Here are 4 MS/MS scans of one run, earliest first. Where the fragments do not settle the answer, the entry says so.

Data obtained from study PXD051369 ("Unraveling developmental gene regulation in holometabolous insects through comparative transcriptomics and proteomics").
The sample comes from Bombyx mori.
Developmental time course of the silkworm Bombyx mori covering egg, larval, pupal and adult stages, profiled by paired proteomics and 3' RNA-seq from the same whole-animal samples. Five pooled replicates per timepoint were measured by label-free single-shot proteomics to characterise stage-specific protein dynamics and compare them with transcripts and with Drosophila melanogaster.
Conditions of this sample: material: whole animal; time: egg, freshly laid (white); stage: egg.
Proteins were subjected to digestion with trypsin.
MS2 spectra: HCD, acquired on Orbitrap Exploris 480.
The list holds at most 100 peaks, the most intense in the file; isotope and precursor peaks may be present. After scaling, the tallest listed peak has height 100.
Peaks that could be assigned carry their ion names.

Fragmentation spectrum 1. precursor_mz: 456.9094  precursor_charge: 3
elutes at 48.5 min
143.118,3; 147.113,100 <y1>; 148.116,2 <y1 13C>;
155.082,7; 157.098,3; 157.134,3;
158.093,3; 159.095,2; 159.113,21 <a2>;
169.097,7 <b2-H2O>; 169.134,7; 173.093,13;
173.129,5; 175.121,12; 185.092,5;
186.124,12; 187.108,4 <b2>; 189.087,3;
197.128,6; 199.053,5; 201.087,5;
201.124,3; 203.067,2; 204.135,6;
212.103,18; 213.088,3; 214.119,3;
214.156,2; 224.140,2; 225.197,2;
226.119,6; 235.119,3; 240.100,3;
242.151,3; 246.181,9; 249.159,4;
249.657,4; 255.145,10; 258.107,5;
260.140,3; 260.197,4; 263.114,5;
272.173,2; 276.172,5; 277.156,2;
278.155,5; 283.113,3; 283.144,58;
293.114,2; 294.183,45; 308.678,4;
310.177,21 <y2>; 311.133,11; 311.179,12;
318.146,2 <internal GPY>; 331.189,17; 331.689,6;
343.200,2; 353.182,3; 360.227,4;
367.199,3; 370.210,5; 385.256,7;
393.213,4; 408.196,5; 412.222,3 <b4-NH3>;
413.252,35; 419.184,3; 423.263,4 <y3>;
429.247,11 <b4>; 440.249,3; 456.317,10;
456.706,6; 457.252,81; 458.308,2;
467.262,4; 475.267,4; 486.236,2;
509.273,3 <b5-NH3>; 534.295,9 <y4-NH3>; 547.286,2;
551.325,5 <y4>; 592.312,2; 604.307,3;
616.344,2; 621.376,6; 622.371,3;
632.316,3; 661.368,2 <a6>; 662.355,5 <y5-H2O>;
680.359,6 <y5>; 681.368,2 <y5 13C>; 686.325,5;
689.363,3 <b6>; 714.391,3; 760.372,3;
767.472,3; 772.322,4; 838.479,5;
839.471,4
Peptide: SVK[Carbamidomethyl]GPYEQIYK (0.70); or anything else (0.30)

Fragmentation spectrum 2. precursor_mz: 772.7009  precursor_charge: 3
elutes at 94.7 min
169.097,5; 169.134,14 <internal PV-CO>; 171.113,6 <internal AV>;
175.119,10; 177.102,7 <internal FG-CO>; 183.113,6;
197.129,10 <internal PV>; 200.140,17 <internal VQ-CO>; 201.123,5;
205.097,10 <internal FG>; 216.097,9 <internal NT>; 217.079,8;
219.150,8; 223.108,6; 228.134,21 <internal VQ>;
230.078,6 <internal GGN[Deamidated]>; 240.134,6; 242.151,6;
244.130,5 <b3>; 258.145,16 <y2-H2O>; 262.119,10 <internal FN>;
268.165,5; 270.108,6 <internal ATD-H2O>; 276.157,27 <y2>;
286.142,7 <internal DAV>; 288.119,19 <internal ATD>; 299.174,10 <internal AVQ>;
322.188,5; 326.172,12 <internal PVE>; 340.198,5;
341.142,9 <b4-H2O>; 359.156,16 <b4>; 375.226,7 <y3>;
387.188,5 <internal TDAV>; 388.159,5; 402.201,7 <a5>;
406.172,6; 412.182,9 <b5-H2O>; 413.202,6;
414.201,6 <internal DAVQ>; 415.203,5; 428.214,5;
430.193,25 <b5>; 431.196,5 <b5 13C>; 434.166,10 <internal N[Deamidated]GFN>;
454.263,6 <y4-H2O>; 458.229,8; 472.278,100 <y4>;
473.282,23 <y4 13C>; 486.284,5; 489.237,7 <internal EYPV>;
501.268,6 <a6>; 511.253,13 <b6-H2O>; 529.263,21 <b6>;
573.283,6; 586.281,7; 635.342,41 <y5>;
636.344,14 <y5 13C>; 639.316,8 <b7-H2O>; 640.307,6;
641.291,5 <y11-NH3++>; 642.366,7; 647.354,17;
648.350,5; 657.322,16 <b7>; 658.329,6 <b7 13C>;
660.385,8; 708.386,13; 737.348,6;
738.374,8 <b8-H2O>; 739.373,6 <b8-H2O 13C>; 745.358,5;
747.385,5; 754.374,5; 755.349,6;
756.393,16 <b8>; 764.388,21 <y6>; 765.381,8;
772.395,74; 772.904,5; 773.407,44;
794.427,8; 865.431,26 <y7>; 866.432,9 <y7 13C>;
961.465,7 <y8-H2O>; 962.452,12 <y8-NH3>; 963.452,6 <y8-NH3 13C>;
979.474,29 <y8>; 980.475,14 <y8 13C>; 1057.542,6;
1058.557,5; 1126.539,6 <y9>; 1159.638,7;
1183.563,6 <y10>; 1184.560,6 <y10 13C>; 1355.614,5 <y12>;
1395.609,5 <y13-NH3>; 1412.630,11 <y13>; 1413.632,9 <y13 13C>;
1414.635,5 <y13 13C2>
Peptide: AATDAVQVFGGN[Deamidated]GFNTEYPVEK picked at isotope +1 (0.90)
Modifications: deamidation on N12

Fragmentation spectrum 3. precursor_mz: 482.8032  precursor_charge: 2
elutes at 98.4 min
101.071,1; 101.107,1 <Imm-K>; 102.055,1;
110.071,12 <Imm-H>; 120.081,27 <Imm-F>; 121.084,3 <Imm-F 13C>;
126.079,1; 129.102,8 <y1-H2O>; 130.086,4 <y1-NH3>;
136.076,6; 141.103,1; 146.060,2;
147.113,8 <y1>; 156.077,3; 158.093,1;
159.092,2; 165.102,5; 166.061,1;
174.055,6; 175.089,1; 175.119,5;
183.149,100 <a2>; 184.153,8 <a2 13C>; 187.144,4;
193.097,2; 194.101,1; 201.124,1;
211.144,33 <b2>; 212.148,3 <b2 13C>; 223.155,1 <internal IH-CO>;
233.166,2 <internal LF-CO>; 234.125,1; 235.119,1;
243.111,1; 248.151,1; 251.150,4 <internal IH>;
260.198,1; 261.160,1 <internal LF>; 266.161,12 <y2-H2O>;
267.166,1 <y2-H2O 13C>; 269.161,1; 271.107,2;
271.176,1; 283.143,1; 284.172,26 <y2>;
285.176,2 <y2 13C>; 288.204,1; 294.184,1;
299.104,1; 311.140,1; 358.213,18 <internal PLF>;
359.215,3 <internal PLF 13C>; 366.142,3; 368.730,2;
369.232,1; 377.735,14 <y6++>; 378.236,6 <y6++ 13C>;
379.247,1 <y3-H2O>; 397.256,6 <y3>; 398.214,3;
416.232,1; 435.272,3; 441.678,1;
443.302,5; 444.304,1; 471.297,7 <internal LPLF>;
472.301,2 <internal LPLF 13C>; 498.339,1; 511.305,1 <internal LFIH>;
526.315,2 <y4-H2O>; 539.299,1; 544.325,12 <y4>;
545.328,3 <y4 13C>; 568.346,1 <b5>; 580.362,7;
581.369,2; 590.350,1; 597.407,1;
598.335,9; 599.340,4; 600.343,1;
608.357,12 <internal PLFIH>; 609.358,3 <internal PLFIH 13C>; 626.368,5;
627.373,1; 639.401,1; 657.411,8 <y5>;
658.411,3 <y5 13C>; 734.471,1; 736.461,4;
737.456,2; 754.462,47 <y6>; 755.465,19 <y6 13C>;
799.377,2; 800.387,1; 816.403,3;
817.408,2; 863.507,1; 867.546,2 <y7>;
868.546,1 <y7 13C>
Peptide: PLPLFIHK (0.99)
Modifications: none; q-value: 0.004

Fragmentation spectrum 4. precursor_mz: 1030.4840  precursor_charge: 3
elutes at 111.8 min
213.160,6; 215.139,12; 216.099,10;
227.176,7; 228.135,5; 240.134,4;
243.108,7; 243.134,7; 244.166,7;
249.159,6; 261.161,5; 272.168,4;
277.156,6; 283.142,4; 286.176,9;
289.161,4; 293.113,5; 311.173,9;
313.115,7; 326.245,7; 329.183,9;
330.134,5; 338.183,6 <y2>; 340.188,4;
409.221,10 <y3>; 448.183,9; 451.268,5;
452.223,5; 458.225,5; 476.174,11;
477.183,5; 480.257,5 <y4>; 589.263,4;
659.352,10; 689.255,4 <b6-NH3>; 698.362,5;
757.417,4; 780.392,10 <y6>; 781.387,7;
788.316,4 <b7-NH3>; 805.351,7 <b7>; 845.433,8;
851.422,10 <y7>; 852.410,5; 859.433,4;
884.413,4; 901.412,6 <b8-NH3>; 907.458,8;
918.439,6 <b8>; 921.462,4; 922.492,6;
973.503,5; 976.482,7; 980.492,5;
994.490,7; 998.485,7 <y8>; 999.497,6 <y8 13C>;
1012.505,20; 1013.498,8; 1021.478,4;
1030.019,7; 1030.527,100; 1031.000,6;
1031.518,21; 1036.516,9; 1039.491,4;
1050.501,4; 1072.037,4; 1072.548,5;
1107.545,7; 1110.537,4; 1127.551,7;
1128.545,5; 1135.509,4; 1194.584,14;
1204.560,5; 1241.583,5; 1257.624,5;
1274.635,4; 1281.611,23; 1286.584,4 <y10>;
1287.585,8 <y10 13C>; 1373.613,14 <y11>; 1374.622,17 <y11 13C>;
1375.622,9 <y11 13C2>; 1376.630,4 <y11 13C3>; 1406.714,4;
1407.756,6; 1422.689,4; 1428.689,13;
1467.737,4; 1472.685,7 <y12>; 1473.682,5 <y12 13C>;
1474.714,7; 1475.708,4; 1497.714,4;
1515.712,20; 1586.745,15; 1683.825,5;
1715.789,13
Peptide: QYNQGDVILEEDPLVSC[Carbamidomethyl]QFAWNAAYR picked at isotope +3 (0.99)
Modifications: carbamidomethylation on C17; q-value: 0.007